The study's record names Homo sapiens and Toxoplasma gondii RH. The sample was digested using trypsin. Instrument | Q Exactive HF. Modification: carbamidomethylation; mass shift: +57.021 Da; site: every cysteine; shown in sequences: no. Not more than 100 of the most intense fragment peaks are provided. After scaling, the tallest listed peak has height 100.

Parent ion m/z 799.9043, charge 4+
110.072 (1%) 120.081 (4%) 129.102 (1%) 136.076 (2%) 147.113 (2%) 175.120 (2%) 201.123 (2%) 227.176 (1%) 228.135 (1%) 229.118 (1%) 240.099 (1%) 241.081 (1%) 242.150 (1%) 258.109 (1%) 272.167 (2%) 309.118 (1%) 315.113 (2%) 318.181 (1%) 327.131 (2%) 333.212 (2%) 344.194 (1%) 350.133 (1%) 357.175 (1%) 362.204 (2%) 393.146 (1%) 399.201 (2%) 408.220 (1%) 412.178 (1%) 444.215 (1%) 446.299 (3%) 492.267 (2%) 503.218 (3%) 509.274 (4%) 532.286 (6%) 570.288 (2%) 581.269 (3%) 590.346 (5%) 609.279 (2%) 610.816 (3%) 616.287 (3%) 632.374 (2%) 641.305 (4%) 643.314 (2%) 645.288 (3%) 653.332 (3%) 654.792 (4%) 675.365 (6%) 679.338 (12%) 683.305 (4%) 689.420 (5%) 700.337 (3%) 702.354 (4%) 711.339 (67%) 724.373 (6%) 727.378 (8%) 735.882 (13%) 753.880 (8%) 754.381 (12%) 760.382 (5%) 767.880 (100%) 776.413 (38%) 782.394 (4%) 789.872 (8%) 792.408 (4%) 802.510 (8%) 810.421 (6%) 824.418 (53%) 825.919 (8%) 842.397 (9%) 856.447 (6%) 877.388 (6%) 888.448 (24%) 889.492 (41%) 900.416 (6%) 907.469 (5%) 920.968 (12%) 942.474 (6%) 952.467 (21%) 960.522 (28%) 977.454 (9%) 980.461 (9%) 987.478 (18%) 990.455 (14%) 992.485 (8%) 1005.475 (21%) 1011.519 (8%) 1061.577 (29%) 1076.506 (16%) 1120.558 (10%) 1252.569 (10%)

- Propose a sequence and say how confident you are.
  ILGCHM(ox)IGIHASDLIQECATAITNDISVK - 0.99

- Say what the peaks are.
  [(767.880, "b14 2+"), (711.339, "b13 2+"), (824.418, "b15 2+"), (889.492, "y8"), (776.413, "y7"), (1061.577, "y10"), (960.522, "y9"), (888.448, "b16 2+"), (1011.519, "b9"), (675.365, "y6"), (702.354, "y13-H2O 2+"), (446.299, "y4"), (333.212, "y3"), (201.123, "int. IS"), (147.113, "y1"), (129.102, "y1-H2O"), (242.150, "int. IQ"), (258.109, "int. QE"), (240.099, "int. QE-H2O"), (229.118, "int. DL"), (227.176, "b2"), (110.072, "H immonium")]

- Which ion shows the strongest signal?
  m/z 767.880 is assigned as b14 2+, that is, the first 14 residues (ILGCHMIGIHASDL), charge 2+.

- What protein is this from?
  Pyruvate dehydrogenase complex subunit PDH-E3I (TGVEG_305980, A0A125YHJ5, Toxoplasma gondii), residues 581 to 609 (shared; other genes: 1).